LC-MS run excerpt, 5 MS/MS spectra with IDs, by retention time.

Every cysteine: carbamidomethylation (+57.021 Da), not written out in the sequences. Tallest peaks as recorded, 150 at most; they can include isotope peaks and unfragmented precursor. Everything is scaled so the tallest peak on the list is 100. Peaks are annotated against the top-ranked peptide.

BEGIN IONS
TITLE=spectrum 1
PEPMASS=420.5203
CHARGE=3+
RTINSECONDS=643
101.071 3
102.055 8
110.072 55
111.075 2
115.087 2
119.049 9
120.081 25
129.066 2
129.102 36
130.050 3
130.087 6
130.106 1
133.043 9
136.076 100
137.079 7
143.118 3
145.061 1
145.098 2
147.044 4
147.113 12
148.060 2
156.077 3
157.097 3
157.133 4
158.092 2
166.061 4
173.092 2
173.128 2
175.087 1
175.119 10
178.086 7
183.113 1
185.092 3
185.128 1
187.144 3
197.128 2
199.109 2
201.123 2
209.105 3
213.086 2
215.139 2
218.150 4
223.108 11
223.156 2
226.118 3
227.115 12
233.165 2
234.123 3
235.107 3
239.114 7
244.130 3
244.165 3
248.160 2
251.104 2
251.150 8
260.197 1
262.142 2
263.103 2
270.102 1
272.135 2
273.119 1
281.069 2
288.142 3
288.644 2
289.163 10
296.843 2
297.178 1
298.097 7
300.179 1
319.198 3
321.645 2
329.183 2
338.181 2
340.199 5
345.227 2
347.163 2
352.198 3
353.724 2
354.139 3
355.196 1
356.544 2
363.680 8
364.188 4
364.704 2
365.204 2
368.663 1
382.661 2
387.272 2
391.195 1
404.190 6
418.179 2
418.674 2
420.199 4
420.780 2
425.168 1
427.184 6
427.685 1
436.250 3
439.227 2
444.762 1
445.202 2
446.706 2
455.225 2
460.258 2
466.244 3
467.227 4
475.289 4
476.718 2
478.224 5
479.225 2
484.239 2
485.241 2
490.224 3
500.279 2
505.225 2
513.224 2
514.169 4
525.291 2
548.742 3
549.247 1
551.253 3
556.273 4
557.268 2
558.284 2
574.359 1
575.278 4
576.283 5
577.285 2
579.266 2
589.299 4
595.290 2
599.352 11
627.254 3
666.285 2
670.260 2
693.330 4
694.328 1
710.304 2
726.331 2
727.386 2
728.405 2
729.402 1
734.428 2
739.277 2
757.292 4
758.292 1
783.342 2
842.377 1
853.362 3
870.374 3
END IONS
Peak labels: 110.072 is H immonium | 111.075 is H immonium isotope | 133.043 is C(cam) immonium | 136.076 is Y immonium | 137.079 is Y immonium isotope | 209.105 is y2-H2O | 223.108 is a2 | 226.118 is int(SGV-H2O) | 227.115 is y2 | 244.130 is int(SGV) | 251.104 is b2 | 340.199 is y3 | 354.139 is int(HTD) | 418.179 is y7-H2O++ | 427.184 is y7++ | 427.685 is y7++ isotope | 455.225 is y4 | 467.227 is int(HTDL) | 476.718 is y8++ | 505.225 is y9++ | 514.169 is int(CHTD) | 548.742 is y10++ | 549.247 is y10++ isotope | 556.273 is y5 | 693.330 is y6 | 694.328 is y6 isotope | 853.362 is y7
Peptide matches:
  YSGVCHTDLHA, 99%

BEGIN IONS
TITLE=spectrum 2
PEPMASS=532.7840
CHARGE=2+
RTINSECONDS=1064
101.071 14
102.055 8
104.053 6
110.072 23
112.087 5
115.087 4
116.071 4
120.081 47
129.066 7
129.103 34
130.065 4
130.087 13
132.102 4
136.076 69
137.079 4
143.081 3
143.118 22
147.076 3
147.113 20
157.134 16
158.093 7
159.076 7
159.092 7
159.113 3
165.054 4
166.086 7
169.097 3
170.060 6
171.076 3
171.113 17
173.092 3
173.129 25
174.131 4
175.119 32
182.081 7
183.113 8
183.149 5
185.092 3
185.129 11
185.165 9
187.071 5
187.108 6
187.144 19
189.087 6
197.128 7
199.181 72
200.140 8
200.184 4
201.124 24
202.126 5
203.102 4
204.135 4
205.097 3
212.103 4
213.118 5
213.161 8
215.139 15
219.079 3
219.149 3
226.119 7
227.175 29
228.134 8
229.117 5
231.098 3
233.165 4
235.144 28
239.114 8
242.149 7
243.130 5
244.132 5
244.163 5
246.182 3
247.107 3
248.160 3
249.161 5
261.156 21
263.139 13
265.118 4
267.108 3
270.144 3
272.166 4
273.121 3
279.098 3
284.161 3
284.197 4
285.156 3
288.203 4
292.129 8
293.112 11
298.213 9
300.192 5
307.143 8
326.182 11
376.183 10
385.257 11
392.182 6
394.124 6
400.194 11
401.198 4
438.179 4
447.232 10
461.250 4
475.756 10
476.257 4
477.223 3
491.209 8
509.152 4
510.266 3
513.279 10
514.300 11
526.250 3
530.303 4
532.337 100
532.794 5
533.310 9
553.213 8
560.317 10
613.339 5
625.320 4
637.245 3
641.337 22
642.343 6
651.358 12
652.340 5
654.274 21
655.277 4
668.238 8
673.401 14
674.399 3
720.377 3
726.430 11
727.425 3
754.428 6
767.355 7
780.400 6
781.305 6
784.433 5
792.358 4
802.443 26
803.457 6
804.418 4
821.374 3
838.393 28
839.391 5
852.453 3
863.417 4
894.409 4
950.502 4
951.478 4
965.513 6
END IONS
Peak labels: 129.103 is y1-H2O | 130.087 is y1-NH3 | 136.076 is Y immonium | 137.079 is Y immonium isotope | 147.113 is y1 | 199.181 is a2 | 200.184 is a2 isotope | 227.175 is b2 | 261.156 is y2 | 298.213 is b3 | 376.183 is y3 | 392.182 is int(IYD) | 394.124 is int(YDD) | 491.209 is y4 | 637.245 is y5-NH3 | 654.274 is y5 | 655.277 is y5 isotope | 767.355 is y6 | 804.418 is b7 | 821.374 is y7-NH3 | 838.393 is y7 | 839.391 is y7 isotope | 951.478 is y8
Peptide matches:
  LIAIYDDNK, 99%
Protein's organism: Saccharomyces cerevisiae

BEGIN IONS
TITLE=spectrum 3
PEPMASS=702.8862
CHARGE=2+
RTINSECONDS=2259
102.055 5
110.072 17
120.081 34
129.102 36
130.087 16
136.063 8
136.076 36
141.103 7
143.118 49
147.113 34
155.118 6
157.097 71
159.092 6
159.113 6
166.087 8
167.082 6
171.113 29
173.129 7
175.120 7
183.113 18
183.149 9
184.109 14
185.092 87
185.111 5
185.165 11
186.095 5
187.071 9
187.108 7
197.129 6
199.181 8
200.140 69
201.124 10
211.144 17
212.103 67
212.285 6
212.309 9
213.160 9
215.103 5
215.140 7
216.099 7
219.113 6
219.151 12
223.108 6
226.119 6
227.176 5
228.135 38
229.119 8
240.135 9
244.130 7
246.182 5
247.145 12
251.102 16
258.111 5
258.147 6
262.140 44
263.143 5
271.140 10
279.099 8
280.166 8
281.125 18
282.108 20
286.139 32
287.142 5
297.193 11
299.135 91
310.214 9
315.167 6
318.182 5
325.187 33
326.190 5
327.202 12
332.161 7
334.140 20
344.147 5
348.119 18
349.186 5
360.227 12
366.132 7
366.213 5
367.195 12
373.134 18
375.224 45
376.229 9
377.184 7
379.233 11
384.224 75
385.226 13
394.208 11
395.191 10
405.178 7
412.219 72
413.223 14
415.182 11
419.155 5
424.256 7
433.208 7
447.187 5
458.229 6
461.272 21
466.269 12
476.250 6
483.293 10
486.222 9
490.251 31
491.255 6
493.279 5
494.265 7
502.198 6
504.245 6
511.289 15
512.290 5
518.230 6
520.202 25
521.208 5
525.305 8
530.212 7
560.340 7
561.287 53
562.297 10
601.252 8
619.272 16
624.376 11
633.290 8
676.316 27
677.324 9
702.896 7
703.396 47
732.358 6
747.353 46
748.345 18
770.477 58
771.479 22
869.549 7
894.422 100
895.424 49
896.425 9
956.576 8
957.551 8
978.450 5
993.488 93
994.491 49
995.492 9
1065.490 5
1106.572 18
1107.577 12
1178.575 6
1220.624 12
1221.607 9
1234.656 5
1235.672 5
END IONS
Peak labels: 129.102 is y1-H2O | 130.087 is y1-NH3 | 136.076 is Y immonium | 143.118 is a2 | 147.113 is y1 | 171.113 is b2 | 246.182 is y2 | 258.147 is a3 | 286.139 is b3 | 287.142 is b3 isotope | 360.227 is y3 | 461.272 is y4 | 518.230 is b5-H2O | 560.340 is y5 | 702.896 is parent++ | 732.358 is b7 | 770.477 is y7 | 771.479 is y7 isotope | 869.549 is y8 | 956.576 is y9 | 1234.656 is y11
Peptide matches:
  AVDYSVPLVTNVK, 90%
Protein's organism: Saccharomyces cerevisiae

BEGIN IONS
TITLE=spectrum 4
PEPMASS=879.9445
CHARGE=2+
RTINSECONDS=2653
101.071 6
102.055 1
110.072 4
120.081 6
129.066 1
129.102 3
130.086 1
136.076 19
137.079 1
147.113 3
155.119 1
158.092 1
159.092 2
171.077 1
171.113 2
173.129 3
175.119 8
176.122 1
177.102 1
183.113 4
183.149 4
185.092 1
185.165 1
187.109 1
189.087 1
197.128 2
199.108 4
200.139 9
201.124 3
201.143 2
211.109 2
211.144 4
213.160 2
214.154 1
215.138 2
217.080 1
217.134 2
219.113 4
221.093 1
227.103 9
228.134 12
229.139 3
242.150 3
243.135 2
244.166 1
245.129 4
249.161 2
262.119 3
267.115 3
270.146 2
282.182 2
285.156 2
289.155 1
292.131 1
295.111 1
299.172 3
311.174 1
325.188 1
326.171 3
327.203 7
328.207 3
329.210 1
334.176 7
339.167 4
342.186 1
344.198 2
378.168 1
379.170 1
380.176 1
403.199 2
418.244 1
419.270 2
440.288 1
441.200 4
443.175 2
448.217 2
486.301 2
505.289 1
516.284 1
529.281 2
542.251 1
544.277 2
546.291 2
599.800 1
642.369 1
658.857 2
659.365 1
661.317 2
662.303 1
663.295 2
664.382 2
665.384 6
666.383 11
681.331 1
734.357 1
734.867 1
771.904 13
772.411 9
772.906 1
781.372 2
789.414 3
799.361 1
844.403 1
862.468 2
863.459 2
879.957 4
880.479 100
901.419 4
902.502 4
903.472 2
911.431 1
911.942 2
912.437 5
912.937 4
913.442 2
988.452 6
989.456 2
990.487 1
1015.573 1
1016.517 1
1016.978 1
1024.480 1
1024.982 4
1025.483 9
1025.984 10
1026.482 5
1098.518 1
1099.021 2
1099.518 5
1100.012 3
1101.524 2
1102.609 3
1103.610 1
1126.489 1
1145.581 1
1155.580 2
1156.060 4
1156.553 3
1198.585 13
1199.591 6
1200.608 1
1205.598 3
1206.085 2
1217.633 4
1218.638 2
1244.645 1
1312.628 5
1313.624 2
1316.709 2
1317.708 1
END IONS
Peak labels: 102.055 is E immonium | 158.092 is y1-NH3 | 175.119 is y1 | 176.122 is y1 isotope | 189.087 is a2 | 217.080 is b2 | 443.175 is b4 | 542.251 is b5 | 546.291 is y4 | 658.857 is y11++ | 661.317 is y5 | 771.904 is y13++ | 772.411 is y13++ isotope | 772.906 is y13++ 2nd isotope | 789.414 is y6 | 902.502 is y7 | 1015.573 is y8 | 1102.609 is y9 | 1103.610 is y9 isotope | 1217.633 is y10 | 1218.638 is y10 isotope | 1316.709 is y11 | 1317.708 is y11 isotope
Peptide matches:
  TDPEVDSIIKDEIER, 90%
Protein's organism: Saccharomyces cerevisiae

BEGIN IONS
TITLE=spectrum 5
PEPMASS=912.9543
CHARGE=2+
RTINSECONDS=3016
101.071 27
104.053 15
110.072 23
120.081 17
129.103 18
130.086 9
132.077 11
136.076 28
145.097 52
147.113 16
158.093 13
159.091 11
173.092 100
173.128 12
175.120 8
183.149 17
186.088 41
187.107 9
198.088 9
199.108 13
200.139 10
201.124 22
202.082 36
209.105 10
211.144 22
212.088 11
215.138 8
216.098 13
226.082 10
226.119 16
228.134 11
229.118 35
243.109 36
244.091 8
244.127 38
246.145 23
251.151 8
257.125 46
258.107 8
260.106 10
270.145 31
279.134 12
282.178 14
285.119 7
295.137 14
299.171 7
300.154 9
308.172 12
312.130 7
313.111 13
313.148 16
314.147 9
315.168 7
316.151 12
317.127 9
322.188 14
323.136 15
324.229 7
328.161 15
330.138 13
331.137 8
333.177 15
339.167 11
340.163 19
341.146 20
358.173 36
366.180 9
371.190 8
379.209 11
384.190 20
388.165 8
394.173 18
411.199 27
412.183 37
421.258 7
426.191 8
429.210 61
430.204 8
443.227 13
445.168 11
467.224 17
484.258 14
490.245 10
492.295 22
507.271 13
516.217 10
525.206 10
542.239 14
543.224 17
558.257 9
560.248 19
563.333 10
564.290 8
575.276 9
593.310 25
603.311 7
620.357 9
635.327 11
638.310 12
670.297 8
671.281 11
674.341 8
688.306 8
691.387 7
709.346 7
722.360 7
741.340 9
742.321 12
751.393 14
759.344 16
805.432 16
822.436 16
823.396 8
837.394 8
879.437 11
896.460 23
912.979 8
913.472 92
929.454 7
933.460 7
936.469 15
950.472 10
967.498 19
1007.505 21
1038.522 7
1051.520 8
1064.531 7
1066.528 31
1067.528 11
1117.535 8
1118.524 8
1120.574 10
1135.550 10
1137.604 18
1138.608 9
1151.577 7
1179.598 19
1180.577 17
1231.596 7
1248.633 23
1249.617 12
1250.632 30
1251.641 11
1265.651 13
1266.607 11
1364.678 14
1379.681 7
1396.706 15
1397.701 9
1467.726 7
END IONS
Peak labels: 101.071 is Q immonium | 104.053 is M immonium | 110.072 is H immonium | 145.097 is a2 | 158.093 is int(AN-CO) | 173.092 is b2 | 186.088 is int(AN) | 198.088 is int(QS-H2O) | 202.082 is int(SN) | 209.105 is int(AH) | 216.098 is int(QS) | 226.119 is b3-H2O | 228.134 is y2-H2O | 229.118 is y2-NH3 | 243.109 is int(NQ) | 244.127 is b3 | 246.145 is y2 | 251.151 is int(HI) | 257.125 is int(AAN) | 260.106 is int(MQ) | 299.171 is int(QAV) | 308.172 is int(VAH) | 314.147 is int(ANQ) | 315.168 is y3-H2O | 316.151 is y3-NH3 | 317.127 is int(NAM) | 322.188 is int(AHI) | 328.161 is int(AANA) | 333.177 is y3 | 340.163 is b4-H2O | 341.146 is b4-NH3 | 358.173 is b4 | 379.209 is int(AVAH) | 388.165 is int(ANAM) | 411.199 is b5-H2O | 412.183 is b5-NH3 | 421.258 is int(VAHI) | 429.210 is b5 | 443.227 is y4-H2O | 542.239 is b6-H2O | 543.224 is b6-NH3 | 558.257 is y5-NH3 | 560.248 is b6 | 575.276 is y5 | 670.297 is b7-H2O | 671.281 is b7-NH3 | 688.306 is b7 | 741.340 is b8-H2O | 742.321 is b8-NH3 | 759.344 is b8 | 879.437 is y8-NH3 | 896.460 is y8 | 929.454 is b10 | 950.472 is y9-NH3 | 967.498 is y9 | 1120.574 is y11-NH3 | 1137.604 is y11 | 1138.608 is y11 isotope | 1179.598 is b12 | 1248.633 is y12-NH3 | 1250.632 is b13 | 1251.641 is b13 isotope | 1265.651 is y12 | 1364.678 is b14 | 1379.681 is y13-NH3 | 1396.706 is y13 | 1397.701 is y13 isotope
Peptide matches:
  TAANAMQAVAHIANQSNL, 99%
Protein's organism: Saccharomyces cerevisiae

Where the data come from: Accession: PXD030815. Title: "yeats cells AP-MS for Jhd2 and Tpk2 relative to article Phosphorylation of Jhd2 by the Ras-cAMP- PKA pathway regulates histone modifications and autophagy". Sample species: Saccharomyces cerevisiae. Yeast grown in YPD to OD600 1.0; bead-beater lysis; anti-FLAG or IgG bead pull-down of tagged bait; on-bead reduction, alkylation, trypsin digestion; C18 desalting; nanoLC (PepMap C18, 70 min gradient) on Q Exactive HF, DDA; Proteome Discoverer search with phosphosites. Proteins were subjected to digestion with trypsin. The instrument in this experiment was Q Exactive HF; ions were fragmented by HCD.